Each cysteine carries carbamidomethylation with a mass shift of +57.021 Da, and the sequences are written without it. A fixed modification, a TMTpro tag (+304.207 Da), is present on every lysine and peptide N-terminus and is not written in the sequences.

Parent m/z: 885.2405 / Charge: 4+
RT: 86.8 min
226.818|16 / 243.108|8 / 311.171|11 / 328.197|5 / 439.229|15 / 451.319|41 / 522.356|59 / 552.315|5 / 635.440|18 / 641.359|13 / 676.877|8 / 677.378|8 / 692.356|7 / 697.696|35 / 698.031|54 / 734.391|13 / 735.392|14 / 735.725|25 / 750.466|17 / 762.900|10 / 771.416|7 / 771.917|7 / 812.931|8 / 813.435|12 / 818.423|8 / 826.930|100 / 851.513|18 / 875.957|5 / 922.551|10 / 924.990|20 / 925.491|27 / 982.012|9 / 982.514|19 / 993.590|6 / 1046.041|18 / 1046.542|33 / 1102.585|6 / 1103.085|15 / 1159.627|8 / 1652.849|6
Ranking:
#1 RLVTYQTDAN(deam)GQPVNQILVEAATDIAK, 98%
Elemental formula: C143[13C]14H259N37[15N]4O50
Precursor error: -0.2 ppm
Order not shown by the fragments: R1-D8, P13-V14, L18-E20
Peak identities: b12(2+) = 826.930, y2 = 522.356, y1 = 451.319, b16(2+) 13C = 1046.542, b14(2+) 13C = 925.491, b14(2+) = 924.990, b15(2+) 13C = 982.514, y5 = 851.513, y3 = 635.440, b16(2+) = 1046.041, y4 = 750.466, QPVN internal = 439.229, b17(2+) 13C = 1103.085, b10(2+) = 734.391, b8(2+) = 641.359, PVN internal = 311.171, y6 = 922.551, b11(2+) = 762.900, b15(2+) = 982.012, b12-NH3(2+) = 818.423, b9(2+) 13C = 677.378, NQ internal = 243.108, b9(2+) = 676.877, b17(2+) = 1102.585, y7 = 993.590, b12 = 1652.849, PVNQI internal = 552.315

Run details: Protein digestion was performed with trypsin. Instrument = Orbitrap Fusion Lumos.